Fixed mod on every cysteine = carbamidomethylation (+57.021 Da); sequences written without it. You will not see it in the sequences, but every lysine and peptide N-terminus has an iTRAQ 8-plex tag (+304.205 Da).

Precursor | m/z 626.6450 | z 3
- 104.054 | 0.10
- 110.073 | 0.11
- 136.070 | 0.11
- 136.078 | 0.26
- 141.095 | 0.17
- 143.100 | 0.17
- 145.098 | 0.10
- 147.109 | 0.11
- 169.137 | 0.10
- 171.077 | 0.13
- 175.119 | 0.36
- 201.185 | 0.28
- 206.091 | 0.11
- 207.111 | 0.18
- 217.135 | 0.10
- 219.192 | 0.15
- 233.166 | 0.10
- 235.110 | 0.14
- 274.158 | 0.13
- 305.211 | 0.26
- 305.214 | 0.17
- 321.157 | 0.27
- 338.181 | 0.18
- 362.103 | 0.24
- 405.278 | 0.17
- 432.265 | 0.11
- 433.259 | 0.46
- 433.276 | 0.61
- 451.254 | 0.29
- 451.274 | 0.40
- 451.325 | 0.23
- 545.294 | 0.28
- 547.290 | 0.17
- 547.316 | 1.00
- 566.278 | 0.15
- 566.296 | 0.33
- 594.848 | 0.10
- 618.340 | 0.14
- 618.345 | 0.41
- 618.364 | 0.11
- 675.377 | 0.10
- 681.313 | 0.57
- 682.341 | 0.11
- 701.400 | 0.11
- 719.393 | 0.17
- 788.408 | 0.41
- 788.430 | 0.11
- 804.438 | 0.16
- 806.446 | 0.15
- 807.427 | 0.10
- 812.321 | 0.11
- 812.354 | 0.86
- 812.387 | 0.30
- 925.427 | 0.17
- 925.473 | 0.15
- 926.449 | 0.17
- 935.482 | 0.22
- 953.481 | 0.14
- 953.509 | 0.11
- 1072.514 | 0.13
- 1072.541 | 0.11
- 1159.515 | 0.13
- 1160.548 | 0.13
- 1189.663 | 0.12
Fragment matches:
m/z 175.119: y1
m/z 338.181: y2
m/z 451.274: y3
m/z 566.296: y4
m/z 681.313: y5
m/z 812.354: y6
m/z 925.427: y7
m/z 1072.514: y8
m/z 433.276: b1
m/z 547.316: b2
m/z 618.345: b3
m/z 719.393: b4
m/z 806.446: b5
m/z 953.509: b6
m/z 321.157: y2-NH3
m/z 701.400: b4-H2O
m/z 788.430: b5-H2O
m/z 935.482: b6-H2O
m/z 405.278: a1
m/z 207.111: int. SF-CO
m/z 235.110: int. SF
m/z 362.103: int. MDD
m/z 104.054: immonium M
m/z 136.078: immonium Y
m/z 305.214: tag ion
Plausible peptides: {"QNATSFLMDDIYR": "very strong"}
Mods: only the fixed ones; Formula: C75[13C]7H128N21[15N]O26S; Intensity explained: 54%; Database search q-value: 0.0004; Source protein: Pyrophosphate--fructose 6-phosphate 1-phosphotransferase subunit alpha (PFP-ALPHA, A0A445B0R4); Location: 587-599; Measured neutral mass: 1876.913 Da; Order not shown by the fragments: none

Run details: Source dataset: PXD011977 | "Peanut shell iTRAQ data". Biological source: Arachis hypogaea. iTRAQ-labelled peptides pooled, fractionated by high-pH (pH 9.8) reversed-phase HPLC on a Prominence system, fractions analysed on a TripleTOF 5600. Conditions of this sample: run type: fraction series; material: shell; extract: high-pH reversed-phase peptide fraction; itraq channels: mixed treatment conditions. The sample was digested using trypsin. The data come from TripleTOF 5600.